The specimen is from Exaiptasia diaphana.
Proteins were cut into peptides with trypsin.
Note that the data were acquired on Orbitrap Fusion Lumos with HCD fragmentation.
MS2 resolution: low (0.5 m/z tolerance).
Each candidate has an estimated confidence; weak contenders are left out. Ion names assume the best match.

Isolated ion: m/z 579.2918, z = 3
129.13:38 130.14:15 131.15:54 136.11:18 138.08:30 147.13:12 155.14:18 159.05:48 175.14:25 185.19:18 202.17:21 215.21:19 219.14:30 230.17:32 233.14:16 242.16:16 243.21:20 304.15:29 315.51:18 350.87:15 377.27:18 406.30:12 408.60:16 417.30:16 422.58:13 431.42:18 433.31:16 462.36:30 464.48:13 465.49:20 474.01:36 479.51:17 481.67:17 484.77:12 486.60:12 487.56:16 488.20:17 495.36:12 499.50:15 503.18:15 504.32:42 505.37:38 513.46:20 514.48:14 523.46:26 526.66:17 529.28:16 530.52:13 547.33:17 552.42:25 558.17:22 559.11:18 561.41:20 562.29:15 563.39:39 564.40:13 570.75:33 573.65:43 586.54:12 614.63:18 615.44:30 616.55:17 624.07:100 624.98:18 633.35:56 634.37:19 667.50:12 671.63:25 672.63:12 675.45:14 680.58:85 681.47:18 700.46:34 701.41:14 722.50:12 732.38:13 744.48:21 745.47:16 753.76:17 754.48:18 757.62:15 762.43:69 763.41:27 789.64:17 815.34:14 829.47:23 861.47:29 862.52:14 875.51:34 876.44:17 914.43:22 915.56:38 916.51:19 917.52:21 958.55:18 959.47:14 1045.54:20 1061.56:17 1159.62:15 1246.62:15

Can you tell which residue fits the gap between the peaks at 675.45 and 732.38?
The gap comes to 56.93. The residue that fits is glycine (G), residue mass 57.02.

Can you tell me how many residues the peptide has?
Length: 14 residues.

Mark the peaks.
175.14 y1 +R
304.15 y2 +E
433.31 y3 +E
504.32 y4 +A
633.35 y5 +E
762.43 y6 +E
875.51 y7 +L
1061.56 y9 +GE
547.33 b4
675.45 b5 +Q
732.38 b6 +G
861.47 b7 +E
431.42 b7 2+
552.42 b9 2+ +LE
573.65 prec-H2O 3+
136.11 imm Y
634.37 y5 iso1
763.41 y6 iso1
862.52 b7 iso1
876.44 y7 iso1

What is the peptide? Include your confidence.
YRKVQGELEEAEER 99%